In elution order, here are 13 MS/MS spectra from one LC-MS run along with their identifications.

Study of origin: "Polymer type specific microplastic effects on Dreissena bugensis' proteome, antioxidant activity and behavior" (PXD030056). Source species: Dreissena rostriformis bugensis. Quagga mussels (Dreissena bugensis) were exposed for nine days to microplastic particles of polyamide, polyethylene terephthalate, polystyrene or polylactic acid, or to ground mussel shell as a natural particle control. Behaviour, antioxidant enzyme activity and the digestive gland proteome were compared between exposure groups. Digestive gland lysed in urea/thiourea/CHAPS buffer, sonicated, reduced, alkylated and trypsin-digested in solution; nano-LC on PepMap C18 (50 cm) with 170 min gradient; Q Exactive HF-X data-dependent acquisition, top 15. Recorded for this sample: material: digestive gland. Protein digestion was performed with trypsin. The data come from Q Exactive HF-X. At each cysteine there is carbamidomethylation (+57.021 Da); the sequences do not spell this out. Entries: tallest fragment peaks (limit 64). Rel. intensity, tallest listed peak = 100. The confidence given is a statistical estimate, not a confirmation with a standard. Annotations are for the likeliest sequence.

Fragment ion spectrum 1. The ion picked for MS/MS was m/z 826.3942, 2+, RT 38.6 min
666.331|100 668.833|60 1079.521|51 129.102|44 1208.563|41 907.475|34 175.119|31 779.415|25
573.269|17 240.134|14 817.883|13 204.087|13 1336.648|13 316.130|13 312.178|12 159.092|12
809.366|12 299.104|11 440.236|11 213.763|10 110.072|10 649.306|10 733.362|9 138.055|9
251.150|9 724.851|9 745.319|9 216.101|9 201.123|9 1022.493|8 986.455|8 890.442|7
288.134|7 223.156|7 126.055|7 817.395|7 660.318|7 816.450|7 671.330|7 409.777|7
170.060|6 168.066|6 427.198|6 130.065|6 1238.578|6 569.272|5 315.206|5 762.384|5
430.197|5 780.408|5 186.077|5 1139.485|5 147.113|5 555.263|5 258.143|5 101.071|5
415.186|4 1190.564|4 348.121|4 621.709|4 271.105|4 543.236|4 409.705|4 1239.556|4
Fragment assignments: y1+ +R 175.119, y2+ +H 312.178, y3+ +Q 440.236, y4+ +E 569.272, y5+ +P 666.331, y6+ +L 779.415, y7+ +Q 907.475, y8+ +D 1022.493, y9+ +G 1079.521, y10+ +E 1208.563, y11+ +K 1336.648, y11++ 668.833, y12++ +E 733.362, b2+ +WE 316.130, b4+ +KE 573.269, b6+ +GD 745.319, b8+ +QL 986.455, y5-NH3+ 649.306, y6-NH3+ 762.384, y7-NH3+ 890.442, y10-H2O+ 1190.564, y11-NH3++ 660.318, b3-NH3+ 427.198, a2+ 288.134, precursor-H2O++ 817.395, precursor-NH3++ 817.883, internal-EK-H2O 240.134, internal-EK 258.143, Imm-Q 101.071, Imm-H 110.072, Imm-W 159.092
Peptide candidates:
1. WEKEGDQLPEQHR - 0.99

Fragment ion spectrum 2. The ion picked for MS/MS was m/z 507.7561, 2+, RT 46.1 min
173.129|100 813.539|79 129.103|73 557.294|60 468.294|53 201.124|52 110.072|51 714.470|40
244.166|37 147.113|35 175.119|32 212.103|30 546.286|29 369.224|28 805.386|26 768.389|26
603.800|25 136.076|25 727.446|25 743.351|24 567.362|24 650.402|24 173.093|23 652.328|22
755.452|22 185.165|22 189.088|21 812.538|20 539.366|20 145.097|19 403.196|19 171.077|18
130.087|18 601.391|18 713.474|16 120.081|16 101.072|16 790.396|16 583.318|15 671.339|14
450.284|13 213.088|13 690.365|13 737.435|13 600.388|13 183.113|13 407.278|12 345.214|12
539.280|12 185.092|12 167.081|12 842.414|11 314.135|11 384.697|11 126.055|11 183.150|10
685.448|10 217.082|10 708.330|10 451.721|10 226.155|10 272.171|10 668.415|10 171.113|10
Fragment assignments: y1+ +R 175.119, y2+ +P 272.171, y3+ +P 369.224, y4+ +V 468.294, y5+ +D 583.318, y7+ +VC 842.414, b2+ +TA 173.093, b7+ 743.351, y4-H2O+ 450.284, a2+ 145.097, a3+ 244.166
Peptide candidates:
1. TAVCDVPPR - 0.99
Probably mixed in: RPITVTSPNPDTPK (3+, m/z 508.28): y1+ 147.113, y3+ 345.214, y5+ 557.294, b5+ 567.362, y6+ 671.339, y7+ 768.389

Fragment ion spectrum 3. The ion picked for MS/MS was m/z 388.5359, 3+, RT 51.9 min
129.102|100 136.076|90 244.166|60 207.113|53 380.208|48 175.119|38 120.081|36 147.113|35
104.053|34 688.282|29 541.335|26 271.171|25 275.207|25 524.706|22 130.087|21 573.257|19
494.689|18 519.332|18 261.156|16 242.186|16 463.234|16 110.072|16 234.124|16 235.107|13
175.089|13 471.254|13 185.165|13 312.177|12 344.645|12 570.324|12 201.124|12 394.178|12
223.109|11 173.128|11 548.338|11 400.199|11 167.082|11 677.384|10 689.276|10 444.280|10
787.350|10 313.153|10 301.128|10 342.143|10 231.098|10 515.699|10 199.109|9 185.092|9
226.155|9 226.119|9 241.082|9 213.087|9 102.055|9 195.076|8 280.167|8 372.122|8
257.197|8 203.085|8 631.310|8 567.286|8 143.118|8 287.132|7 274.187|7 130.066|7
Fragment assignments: y1+ +K 147.113, y2+ +N 261.156, y4+ +AM 463.234, b4+ 471.254, b5+ +V 570.324, y1-H2O+ 129.102, y1-NH3+ 130.087, b2-NH3+ 226.119, Imm-M 104.053
Peptide candidates:
1. KNLDVMAMNK - 0.90

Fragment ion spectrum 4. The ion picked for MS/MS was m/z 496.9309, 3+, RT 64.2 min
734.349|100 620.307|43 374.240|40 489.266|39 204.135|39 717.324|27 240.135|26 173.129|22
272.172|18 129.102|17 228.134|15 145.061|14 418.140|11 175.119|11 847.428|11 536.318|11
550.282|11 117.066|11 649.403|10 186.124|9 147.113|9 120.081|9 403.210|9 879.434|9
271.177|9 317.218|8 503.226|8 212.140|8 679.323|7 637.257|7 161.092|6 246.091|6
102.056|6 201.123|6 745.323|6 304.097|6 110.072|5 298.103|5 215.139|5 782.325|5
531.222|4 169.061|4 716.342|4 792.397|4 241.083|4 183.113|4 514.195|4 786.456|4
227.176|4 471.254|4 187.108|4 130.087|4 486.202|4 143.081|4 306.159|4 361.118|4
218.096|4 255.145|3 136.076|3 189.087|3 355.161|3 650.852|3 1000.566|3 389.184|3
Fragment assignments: y1+ +R 175.119, y4+ +FTL 536.318, y5+ +I 649.403, y6+ +H 786.456, y8+ +DV 1000.566, y11++ +DGK 650.852, b2+ +TS 189.087, y2-NH3+ 271.177, y3-H2O++ 186.124, a2+ 161.092, Imm-H 110.072, Imm-F 120.081
Peptide candidates:
1. TSDGKDVHIFTLR - 0.90
Probably mixed in: GSINMDGLGK (2+, m/z 496.25): b2+ 145.061, y1+ 147.113, y2+ 204.135, y3+ 317.218, y4+ 374.240, y5+ 489.266, b5+ 503.226, y6+ 620.307, y7+ 734.349, y8+ 847.428

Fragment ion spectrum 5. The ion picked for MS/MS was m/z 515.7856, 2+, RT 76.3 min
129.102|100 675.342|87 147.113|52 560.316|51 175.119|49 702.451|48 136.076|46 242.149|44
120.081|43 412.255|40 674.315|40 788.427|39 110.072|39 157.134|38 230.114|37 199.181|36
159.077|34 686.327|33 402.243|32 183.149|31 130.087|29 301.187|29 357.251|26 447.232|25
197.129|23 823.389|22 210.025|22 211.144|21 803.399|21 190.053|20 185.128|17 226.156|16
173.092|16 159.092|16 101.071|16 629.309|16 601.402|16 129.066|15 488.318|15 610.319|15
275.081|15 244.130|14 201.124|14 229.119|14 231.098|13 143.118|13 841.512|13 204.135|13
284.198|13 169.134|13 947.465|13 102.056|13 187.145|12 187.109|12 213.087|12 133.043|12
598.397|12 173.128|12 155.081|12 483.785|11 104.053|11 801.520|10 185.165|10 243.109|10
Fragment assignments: y1+ +K 147.113, y3+ +PI 357.251, y5+ +LQ 598.397, y7+ +DK 841.512, b1+ +(+42.01)-M(+15.99) 190.053, b5+ 674.315, y1-H2O+ 129.102, y1-NH3+ 130.087, y7-H2O++ 412.255, b5-CH4SO+ 610.319, precursor-CH4SO++ 483.785, Imm-Q 101.071, Imm-M 104.053
Peptide candidates:
1. (+42.01)-M(+15.99)DKLQPIK - 0.95

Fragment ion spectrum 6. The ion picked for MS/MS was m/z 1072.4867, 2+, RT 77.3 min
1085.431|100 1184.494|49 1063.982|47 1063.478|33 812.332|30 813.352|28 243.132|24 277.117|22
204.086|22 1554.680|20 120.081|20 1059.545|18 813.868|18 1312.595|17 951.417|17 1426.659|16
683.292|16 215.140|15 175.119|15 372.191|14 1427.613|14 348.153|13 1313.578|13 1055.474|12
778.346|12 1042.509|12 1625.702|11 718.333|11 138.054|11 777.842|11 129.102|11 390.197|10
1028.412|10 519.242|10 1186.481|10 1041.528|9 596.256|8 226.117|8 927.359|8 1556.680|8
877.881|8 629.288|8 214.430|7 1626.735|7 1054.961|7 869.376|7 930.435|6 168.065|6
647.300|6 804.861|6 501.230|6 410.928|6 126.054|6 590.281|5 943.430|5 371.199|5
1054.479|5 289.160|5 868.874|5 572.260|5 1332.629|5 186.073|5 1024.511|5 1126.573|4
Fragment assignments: y1+ +R 175.119, y2+ +N 289.160, y4+ +CF 596.256, y5+ +S 683.292, y6+ +E 812.332, y7+ +D 927.359, y8+ +T 1028.412, y9+ +G 1085.431, y10+ +V 1184.494, y11+ +K 1312.595, y12+ +N 1426.659, y14+ +GA 1554.680, y14++ 777.842, y15+ +A 1625.702, y15++ 813.352, y16++ +E 877.881, y17++ +F 951.417, b2+ +EL 243.132, b3+ +F 390.197, b4+ +E 519.242, b5+ +A 590.281, b6+ +G 647.300, b7+ +A 718.333, b10+ +NKV 1059.545, b13+ +GTD 1332.629, y15-NH3++ 804.861, y16-H2O++ 868.874, y16-NH3++ 869.376, b3-H2O+ 372.191, b4-H2O+ 501.230, b5-H2O+ 572.260, b6-H2O+ 629.288, b9-NH3+ 943.430, b10-H2O+ 1041.528, b10-NH3+ 1042.509, a2+ 215.140, precursor-H2O++ 1063.478, precursor-NH3++ 1063.982, internal-FE 277.117, internal-FEA 348.153, internal-GANK 371.199, Imm-F 120.081, y14++ 13C 778.346
Peptide candidates:
1. ELFEAGANKVGTDESCFNR - 0.99

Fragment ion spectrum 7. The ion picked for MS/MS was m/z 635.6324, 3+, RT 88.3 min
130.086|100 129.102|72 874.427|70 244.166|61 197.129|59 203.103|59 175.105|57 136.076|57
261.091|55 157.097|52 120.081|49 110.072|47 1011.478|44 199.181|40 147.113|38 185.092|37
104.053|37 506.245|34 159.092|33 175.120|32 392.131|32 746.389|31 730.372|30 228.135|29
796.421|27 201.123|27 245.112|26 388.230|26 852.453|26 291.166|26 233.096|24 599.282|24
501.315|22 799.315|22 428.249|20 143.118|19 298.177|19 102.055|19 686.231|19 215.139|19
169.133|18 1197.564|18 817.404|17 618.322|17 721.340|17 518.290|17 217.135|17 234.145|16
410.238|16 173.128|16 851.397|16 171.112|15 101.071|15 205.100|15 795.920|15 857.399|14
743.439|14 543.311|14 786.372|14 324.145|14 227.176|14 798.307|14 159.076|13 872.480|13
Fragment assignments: y1+ +R 175.120, y4+ +AAA 388.230, y5+ +I 501.315, y7+ +EL 743.439, y8+ +E 872.480, b2+ +ME 261.091, a2+ 233.096, Imm-Q 101.071, Imm-E 102.055, Imm-M 104.053
Peptide candidates:
1. MEQQMQEQEELIAAAR - 0.90

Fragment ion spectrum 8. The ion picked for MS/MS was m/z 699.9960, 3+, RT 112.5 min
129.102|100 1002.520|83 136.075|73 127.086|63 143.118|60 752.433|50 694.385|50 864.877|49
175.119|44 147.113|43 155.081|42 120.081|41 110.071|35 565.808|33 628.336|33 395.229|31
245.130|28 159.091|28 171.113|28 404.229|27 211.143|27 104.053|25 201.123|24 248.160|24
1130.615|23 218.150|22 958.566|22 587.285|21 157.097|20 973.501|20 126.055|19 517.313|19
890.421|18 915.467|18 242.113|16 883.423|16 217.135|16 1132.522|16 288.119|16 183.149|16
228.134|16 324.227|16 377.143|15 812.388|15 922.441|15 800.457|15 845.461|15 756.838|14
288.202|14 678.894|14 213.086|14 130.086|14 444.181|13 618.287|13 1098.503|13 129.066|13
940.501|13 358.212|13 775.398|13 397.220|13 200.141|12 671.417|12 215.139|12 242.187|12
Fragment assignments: y1+ +K 147.113, y2+ +A 218.150, y3+ +W 404.229, y4+ +L 517.313, y6+ +EE 775.398, y7+ +D 890.421, y9+ +NQ 1132.522, b2+ +AV 171.113, y1-H2O+ 129.102, y1-NH3+ 130.086, y2-H2O+ 200.141, y2-NH3+ 201.123, a2+ 143.118, internal-TGE 288.119, Imm-M 104.053, Imm-Y 136.075, Imm-W 159.091
Peptide candidates:
1. AVTGETYMINQDEELWAK - 0.90

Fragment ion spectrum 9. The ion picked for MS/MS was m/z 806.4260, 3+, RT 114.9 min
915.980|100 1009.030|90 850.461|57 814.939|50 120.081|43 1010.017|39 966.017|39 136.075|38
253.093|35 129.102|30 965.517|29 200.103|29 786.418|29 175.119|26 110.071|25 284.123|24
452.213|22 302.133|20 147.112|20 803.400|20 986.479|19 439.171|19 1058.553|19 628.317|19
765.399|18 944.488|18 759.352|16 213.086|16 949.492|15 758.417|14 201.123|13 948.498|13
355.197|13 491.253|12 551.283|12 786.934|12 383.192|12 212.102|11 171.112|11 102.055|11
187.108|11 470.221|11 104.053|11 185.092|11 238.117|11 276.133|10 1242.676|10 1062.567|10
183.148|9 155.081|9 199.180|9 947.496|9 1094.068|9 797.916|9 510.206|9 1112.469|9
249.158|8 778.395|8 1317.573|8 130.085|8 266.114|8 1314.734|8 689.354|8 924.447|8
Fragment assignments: y1+ +R 175.119, y8+ 944.488, y14++ 786.418, y15++ +G 814.939, y16++ +A 850.461, y17++ +M 915.980, y18++ +V 965.517, y19++ +S 1009.030, y20++ +V 1058.553, y21++ +A 1094.068, b3+ +ETA 302.133, b2-H2O+ 213.086, b3-H2O+ 284.123, b4-H2O+ 383.192, b5-H2O+ 470.221, a1+ 102.055, internal-GP 155.081, internal-AV 171.112, internal-VS 187.108, internal-TV 201.123, internal-GGP 212.102, Imm-M 104.053, Imm-F 120.081, y18++ 13C 966.017
Peptide candidates:
1. ETAVSVMAGGPGFLRPETELTVR - 0.90

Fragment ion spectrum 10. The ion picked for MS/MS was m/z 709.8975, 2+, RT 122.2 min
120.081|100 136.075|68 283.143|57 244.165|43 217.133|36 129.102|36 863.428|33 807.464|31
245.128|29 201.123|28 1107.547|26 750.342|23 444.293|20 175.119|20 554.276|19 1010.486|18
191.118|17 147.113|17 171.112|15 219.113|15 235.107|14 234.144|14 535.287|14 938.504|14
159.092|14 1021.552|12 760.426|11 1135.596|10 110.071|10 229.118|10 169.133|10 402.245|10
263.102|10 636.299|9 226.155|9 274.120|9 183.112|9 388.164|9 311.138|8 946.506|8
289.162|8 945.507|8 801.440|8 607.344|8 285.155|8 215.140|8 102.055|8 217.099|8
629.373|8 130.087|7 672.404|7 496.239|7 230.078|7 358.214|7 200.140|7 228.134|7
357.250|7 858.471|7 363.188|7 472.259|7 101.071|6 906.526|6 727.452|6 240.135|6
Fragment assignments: y1+ +K 147.113, y2+ +P 244.165, y3+ +L 357.250, y5+ +SY 607.344, y7+ +SL 807.464, y8+ +V 906.526, y9+ +D 1021.552, y10+ +N 1135.596, b2+ +LG 171.112, y1-H2O+ 129.102, y1-NH3+ 130.087, y2-H2O+ 226.155, b5-NH3+ 496.239, internal-GLN 285.155, Imm-Y 136.075
Peptide candidates:
1. LGLNDVSLSYLPK - 0.99

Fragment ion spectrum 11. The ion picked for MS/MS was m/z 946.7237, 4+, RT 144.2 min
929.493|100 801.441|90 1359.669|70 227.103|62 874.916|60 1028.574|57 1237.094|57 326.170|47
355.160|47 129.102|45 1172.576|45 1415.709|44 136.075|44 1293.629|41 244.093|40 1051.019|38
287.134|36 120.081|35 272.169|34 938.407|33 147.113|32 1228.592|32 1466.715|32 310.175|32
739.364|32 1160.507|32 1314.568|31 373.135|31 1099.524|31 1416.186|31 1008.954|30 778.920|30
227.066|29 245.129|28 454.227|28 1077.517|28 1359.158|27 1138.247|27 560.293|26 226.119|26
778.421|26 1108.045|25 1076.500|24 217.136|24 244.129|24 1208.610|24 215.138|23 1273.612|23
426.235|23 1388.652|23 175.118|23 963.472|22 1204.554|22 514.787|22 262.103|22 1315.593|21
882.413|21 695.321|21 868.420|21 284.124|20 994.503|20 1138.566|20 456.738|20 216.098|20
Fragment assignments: y1+ +K 147.113, y2+ +Y 310.175, y7+ 882.413, y9+ +GH 1076.500, y10+ +Q 1204.554, y19++ 1051.019, y20++ +N 1108.045, y21++ +E 1172.576, y22++ +E 1237.094, y23++ +I 1293.629, y24++ +M 1359.158, y25++ +I 1415.709, b3+ +AGP 226.119, b4+ +E 355.160, b5+ +V 454.227, y1-H2O+ 129.102, y20-NH3++ 1099.524, y22-NH3++ 1228.592, a5+ 426.235, internal-GPE 284.124, internal-TNA 287.134, internal-PEV 326.170, internal-EEN 373.135, Imm-Y 136.075, y24++ 13C 1359.669
Peptide candidates:
1. AGPEVTNALTIMIEENGGLDKIEALQGHENETVYK - 0.90

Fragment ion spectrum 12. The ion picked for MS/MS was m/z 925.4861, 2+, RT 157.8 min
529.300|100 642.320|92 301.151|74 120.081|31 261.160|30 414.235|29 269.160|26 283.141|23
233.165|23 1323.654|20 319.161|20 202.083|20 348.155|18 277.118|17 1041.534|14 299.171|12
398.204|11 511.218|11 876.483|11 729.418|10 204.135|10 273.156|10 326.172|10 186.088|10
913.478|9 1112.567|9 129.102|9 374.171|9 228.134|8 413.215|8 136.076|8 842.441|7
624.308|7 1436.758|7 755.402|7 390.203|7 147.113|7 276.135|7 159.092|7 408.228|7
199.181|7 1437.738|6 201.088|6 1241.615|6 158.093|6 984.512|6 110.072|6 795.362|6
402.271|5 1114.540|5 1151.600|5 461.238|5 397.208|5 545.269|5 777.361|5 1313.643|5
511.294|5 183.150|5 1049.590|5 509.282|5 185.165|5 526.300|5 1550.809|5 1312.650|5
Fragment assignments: y1+ +K 147.113, y4+ +AAL 402.271, y9+ 1049.590, b2+ +NA 186.088, b3+ +L 299.171, b4+ +N 413.215, b5+ +I 526.300, y1-H2O+ 129.102, a2+ 158.093, Imm-Y 136.076
Peptide candidates:
1. NALNIQM(+15.99)YEELIAALK - 0.90

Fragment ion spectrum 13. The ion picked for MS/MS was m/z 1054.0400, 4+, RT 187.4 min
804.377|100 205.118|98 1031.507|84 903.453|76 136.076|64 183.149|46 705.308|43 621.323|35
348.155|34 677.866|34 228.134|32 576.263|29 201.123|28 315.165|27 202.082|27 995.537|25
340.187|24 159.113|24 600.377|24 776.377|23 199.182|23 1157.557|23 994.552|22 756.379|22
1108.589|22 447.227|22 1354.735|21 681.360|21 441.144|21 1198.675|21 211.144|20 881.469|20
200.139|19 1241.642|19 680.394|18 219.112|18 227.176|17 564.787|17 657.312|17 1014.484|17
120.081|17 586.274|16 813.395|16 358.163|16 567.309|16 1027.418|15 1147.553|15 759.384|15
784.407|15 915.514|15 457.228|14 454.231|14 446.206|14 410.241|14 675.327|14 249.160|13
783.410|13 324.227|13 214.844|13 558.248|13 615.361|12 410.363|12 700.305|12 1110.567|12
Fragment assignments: y2+ +SV 205.118, y12+ 1198.675, b2+ +FA 219.112, b3+ +E 348.155, b4+ +V 447.227, b5+ +E 576.263, b6+ +E 705.308, b7+ +V 804.377, b8+ +V 903.453, b9+ +Q 1031.507, b11+ +PI 1241.642, b12+ +L 1354.735, b5-H2O+ 558.248, b9-NH3+ 1014.484, b10-H2O+ 1110.567, internal-PI-CO 183.149, internal-IL-CO 199.182, internal-VQ-CO 200.139, internal-LS 201.123, internal-SN 202.082, internal-PI 211.144, internal-IL 227.176, internal-VQ 228.134, internal-LSN 315.165, internal-PIL 324.227, internal-PIE 340.187, internal-EVE 358.163, internal-NPIE 454.231, internal-VEEV 457.228, internal-PILYL 600.377, Imm-F 120.081, Imm-Y 136.076
Peptide candidates:
1. FAEVEEVVQPILYLLSDYSSM(+15.99)VTGTINPIEGGLLSNISV - 0.90